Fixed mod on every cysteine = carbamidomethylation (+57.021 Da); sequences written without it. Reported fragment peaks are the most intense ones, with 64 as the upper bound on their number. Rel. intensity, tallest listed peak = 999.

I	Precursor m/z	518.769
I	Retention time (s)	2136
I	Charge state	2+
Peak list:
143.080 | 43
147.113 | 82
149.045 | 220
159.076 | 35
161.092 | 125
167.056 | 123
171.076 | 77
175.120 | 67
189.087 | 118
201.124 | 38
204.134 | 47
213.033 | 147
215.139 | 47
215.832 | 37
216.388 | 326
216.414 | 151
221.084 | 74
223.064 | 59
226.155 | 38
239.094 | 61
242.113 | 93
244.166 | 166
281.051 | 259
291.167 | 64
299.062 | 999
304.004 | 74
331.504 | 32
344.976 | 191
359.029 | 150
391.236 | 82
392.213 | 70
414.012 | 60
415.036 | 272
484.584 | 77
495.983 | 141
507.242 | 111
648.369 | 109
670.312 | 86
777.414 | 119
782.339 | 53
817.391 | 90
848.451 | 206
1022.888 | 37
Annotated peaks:
* 147.113 = y1
* 244.166 = y2
* 391.236 = y3
* 648.369 = y6
* 777.414 = y7
* 848.451 = y8
* 189.087 = b2
* 226.155 = y2-H2O
* 171.076 = b2-H2O
* 242.113 = b3-H2O
* 161.092 = a2
Call: TSAETGVFPK - almost certain
Mods: none; Protein: Protein GPR107 isoform X1 (gpr107, A0A8M3ASE9); Protein's organism: Danio rerio; Observed mass: 1035.523 Da

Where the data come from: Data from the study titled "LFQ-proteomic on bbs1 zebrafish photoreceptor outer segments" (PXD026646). The sample was sourced from Danio rerio. Study of the role of Bbs1/BBSome in zebrafish photoreceptor outer segment protein composition. Outer segments were mechanically isolated and sucrose-gradient enriched from adult (5 month) zygotic bbs1 mutants and wild-type sibling controls (4 pooled samples each) and analysed by label-free quantitative proteomics. Conditions of this sample: material: photoreceptor outer segments (retina); genotype: bbs1 knockout; time: adult, 5 months; extract: sucrose gradient enriched outer segments. Digestion: trypsin. Spectra were recorded on Q Exactive HF using HCD fragmentation.